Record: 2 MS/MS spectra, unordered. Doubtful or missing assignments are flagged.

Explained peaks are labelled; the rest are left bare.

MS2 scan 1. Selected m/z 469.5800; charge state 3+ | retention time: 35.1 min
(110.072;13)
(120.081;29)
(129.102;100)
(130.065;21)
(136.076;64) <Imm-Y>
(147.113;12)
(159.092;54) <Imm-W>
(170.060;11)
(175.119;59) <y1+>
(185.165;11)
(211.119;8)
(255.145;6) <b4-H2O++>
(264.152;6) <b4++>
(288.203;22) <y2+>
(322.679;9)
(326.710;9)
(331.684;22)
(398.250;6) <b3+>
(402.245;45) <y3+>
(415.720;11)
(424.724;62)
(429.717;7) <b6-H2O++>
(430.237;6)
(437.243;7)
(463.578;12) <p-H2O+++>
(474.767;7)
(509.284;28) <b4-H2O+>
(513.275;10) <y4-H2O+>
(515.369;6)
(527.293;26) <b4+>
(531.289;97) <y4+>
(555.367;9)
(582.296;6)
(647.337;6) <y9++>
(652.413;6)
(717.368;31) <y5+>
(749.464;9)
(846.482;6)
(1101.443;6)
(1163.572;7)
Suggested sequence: [Acetyl]-ARKEYWENLR, moderate, 75%; ARK[Acetyl]EYWENLR, very weak, 5%
Positional isomers that this scan does not fully resolve.

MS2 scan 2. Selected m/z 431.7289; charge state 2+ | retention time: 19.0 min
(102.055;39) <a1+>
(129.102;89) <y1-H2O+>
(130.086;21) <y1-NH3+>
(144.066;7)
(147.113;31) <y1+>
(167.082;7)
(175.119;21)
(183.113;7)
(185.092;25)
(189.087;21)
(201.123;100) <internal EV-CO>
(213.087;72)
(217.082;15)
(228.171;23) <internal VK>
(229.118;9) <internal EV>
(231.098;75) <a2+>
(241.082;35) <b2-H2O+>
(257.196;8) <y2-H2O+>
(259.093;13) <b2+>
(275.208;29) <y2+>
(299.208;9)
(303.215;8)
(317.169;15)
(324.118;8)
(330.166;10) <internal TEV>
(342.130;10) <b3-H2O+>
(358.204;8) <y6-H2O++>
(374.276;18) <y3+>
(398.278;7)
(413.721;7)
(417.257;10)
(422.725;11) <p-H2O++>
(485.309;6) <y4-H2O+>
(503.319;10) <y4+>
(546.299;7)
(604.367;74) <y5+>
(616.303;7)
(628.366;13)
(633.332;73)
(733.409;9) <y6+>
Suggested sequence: [Acetyl]-SETEVKK, strong, 90%
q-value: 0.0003; Protein match: Betaine--homocysteine S-methyltransferase 1 (BHMT, Q93088); Residues whose order the peaks leave open: none

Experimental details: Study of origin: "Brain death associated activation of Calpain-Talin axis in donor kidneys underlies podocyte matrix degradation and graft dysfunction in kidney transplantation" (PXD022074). Taxon: Homo sapiens. Recorded for this sample: run type: fraction series; material: kidney cortex biopsy, pooled; fraction: gel slice 14. Protease: trypsin. For these measurements the instrument was Q Exactive HF.